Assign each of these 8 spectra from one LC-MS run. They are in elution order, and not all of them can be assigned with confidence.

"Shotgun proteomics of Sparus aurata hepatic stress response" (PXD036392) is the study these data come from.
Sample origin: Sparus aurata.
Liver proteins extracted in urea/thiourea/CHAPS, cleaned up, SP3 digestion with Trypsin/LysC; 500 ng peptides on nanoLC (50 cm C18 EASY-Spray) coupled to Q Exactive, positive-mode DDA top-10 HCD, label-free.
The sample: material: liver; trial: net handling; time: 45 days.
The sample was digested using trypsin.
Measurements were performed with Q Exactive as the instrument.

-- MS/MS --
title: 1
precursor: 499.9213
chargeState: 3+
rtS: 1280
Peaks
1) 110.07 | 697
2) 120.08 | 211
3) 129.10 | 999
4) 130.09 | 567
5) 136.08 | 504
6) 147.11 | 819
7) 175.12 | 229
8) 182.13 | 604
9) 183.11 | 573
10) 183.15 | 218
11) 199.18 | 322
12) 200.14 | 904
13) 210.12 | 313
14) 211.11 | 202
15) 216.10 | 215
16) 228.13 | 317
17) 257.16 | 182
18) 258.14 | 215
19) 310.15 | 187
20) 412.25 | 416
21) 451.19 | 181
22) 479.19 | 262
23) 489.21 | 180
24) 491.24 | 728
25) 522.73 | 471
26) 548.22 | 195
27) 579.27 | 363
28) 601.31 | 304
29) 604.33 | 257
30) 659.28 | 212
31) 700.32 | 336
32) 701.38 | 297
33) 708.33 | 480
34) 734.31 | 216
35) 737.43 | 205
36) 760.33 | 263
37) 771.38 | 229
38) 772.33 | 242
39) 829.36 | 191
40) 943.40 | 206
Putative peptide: QVILTNEGHQC[+57.0215]AK
Confidence: 0.99
Modified residues: carbamidomethylation on C11
Cleavages seen: 7 of 12
Matched peaks:
y1-H2O	129.10
a2	200.14
y1	147.11
immonium H	110.07
y1-NH3	130.09
y9++	522.73
y10++	579.27
y6	700.32
b2	228.13
b2-H2O	210.12
y8	943.40
b2-NH3	211.11
y7	829.36
y4-NH3	489.21

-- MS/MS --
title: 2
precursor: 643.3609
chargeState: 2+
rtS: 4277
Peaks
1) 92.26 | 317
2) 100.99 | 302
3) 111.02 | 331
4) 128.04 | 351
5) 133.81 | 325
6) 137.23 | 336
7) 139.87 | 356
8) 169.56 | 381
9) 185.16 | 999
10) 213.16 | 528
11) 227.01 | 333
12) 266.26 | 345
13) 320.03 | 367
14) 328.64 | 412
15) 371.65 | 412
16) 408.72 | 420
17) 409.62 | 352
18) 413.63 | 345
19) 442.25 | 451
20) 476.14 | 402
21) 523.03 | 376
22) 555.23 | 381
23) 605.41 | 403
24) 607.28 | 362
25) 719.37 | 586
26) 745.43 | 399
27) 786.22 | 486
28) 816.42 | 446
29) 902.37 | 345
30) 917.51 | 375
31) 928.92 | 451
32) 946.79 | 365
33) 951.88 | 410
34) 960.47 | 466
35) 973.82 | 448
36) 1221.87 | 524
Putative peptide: VIISGPPEAQFK
Confidence: 0.90
Modified residues: none
Cleavages seen: 4 of 11
Matched peaks:
a2	185.16
y6	719.37
b2	213.16
y9	960.47
y7	816.42
y7++	408.72

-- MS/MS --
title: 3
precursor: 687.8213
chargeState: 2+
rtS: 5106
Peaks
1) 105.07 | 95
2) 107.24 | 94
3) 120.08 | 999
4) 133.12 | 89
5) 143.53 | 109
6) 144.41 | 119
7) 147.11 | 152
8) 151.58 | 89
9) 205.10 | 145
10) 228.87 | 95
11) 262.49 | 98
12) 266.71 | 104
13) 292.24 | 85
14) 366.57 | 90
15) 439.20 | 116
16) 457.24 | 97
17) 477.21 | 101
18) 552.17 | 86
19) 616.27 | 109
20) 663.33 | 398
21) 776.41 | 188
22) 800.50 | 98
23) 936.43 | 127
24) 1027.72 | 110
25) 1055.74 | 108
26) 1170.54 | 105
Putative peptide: FGFSC[+57.0215]LGGTDSVK
Confidence: 0.90
Modified residues: carbamidomethylation on C5
Cleavages seen: 5 of 12
Matched peaks:
immonium F	120.08
y7	663.33
y8	776.41
y1	147.11
b2	205.10
y9	936.43
b4	439.20
y11	1170.54

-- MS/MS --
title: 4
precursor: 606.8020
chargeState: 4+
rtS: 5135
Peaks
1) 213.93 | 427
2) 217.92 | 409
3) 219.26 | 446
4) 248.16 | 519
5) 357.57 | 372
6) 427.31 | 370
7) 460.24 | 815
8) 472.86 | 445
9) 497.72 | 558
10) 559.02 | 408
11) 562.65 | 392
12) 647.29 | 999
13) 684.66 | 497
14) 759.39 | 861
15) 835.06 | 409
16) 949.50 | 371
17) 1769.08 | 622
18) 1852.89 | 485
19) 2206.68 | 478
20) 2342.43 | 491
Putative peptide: AAHYEIGDHMVSLIQPTTPDTK
Confidence: 0.60
Lower-ranked matches: none of these [0.40]
Matched peaks:
b12-H2O++	647.29
y7	759.39
y4	460.24
b9++	497.72
y2	248.16

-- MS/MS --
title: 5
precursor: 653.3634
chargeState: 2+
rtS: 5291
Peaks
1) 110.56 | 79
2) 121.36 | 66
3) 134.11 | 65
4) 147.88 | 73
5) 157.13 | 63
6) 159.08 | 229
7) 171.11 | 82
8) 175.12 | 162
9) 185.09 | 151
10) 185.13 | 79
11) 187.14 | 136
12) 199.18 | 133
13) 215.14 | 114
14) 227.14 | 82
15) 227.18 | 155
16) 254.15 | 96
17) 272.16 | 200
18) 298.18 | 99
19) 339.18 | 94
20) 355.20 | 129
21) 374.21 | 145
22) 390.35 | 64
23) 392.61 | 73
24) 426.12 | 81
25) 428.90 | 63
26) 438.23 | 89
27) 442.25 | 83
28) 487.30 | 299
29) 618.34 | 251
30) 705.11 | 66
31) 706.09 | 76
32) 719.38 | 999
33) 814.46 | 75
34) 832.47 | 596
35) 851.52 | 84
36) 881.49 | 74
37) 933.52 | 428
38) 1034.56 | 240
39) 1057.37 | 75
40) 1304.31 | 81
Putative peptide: TGLTTLTMIQAR
Confidence: 0.99
Modified residues: none
Cleavages seen: 9 of 11
Matched peaks:
y6	719.38
y7	832.47
y8	933.52
y4	487.30
y5	618.34
y9	1034.56
b2	159.08
b3	272.16
y1	175.12
y3	374.21
LT-CO internal	187.14
b4-H2O	355.20
LT internal	215.14
b3-H2O	254.15
GL internal	171.11
y7-H2O	814.46

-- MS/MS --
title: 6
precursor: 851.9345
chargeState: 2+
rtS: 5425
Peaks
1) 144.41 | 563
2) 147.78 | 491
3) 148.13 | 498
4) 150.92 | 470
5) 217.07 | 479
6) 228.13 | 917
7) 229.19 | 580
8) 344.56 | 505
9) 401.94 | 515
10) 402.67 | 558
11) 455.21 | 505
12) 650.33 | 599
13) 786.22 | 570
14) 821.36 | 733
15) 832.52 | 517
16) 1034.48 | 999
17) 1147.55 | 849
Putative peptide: LNLNTLNVDSVSEER
Confidence: 0.90
Modified residues: none
Cleavages seen: 4 of 14
Matched peaks:
y9	1034.48
b2	228.13
y10	1147.55
y7	821.36
y7-NH3++	402.67

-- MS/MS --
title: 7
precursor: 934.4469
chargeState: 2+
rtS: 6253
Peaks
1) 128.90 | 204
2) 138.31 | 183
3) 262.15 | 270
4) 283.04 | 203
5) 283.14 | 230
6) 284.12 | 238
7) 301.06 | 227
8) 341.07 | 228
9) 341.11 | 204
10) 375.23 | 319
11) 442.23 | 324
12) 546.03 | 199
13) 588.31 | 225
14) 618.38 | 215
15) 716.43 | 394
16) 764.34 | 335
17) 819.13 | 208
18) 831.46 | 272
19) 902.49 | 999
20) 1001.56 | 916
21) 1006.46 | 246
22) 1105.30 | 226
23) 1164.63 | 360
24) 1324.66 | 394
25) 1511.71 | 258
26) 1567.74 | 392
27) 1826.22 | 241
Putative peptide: NSVGADC[+57.0215]YVADELVLSR
Confidence: 0.99
Modified residues: carbamidomethylation on C7
Cleavages seen: 9 of 16
Matched peaks:
y8	902.49
y9	1001.56
y11	1324.66
y6	716.43
y14	1567.74
y10	1164.63
y3	375.23
y7	831.46
y2	262.15
b3-NH3	284.12
b3-H2O	283.14

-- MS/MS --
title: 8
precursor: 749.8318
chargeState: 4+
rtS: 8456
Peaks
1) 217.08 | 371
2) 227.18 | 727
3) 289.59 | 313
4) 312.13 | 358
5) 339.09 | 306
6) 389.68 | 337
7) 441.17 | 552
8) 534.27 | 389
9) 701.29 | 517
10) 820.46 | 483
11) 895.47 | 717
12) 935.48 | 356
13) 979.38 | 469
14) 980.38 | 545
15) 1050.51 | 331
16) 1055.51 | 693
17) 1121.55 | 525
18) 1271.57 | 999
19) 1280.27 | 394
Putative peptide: SHSEPYYDYGGAFQC[+57.0215]LADDAGEVAFVK
Confidence: 0.90
Modified residues: carbamidomethylation on C15
Cleavages seen: 8 of 26
Matched peaks:
b4	441.17
b8 iso1	980.38
y11	1121.55
b6	701.29
y8	820.46
b8	979.38
b3	312.13
y9	935.48
y10	1050.51
Probably co-isolated: LLSEC[+57.0215]FTLC[+57.0215]VGAK (2+, m/z 749.38): b2 227.18, y5 534.27, y8 895.47, y9 1055.51, y11 1271.57